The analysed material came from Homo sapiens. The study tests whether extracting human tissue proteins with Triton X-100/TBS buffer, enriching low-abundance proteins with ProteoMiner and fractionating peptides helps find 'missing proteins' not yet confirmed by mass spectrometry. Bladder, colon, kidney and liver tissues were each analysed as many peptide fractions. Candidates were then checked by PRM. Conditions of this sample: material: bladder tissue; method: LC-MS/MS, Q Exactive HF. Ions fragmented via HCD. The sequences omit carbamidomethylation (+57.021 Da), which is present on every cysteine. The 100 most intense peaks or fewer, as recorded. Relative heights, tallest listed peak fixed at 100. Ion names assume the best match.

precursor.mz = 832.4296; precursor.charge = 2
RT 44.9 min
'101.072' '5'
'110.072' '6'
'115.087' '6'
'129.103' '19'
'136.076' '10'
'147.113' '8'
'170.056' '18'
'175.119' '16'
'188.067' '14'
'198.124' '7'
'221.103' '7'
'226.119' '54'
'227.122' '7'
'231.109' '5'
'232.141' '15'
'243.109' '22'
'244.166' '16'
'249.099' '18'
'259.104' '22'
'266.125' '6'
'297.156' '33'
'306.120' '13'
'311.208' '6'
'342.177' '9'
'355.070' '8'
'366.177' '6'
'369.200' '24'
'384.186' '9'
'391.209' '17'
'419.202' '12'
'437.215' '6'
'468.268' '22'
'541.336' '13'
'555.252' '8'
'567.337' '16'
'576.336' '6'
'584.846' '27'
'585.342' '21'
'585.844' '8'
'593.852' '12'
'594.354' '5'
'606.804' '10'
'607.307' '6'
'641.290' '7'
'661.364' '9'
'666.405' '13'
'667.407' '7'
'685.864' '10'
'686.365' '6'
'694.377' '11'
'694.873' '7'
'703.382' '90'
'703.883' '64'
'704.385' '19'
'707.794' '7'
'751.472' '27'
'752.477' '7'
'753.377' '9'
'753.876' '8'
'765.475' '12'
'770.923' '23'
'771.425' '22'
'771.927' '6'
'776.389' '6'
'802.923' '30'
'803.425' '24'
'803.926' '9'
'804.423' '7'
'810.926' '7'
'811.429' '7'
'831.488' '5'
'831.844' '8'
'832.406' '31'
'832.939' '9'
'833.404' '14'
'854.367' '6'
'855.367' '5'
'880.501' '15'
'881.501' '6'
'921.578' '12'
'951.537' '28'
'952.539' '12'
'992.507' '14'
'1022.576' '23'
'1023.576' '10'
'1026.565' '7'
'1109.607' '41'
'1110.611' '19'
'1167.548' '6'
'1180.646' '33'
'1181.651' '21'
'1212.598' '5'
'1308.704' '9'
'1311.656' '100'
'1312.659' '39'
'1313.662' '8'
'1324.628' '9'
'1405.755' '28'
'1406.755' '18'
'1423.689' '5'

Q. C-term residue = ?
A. It is arginine (R).

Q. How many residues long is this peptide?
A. It contains 17 residues.

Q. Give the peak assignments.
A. 175.119 = y1; 232.141 = y2; 369.200 = y3; 468.268 = y4; 567.337 = y5; 666.405 = y6; 765.475 = y7; 880.501 = y8; 951.537 = y9; 1022.576 = y10; 1109.607 = y11; 1180.646 = y12; 1308.704 = y13; 1405.755 = y14; 703.382 = y14²⁺; 188.067 = b2; 259.104 = b3; 555.252 = b6; 694.377 = y14-H2O²⁺; 170.056 = b2-H2O; 231.109 = a3; 226.119 = internal GAP; 297.156 = internal APQ; 384.186 = internal PQAS; 101.072 = imm. Q; 110.072 = imm. H; 227.122 = internal GAP 13C; 667.407 = y6 13C; 694.873 = y14-H2O²⁺ 13C; 703.883 = y14²⁺ 13C; 704.385 = y14²⁺ 13C2; 881.501 = y8 13C; 952.539 = y9 13C; 1023.576 = y10 13C; 1110.611 = y11 13C; 1181.651 = y12 13C; 1406.755 = y14 13C

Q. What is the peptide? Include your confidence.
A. (carb)-SGAPQASAADVVVVHGR, firm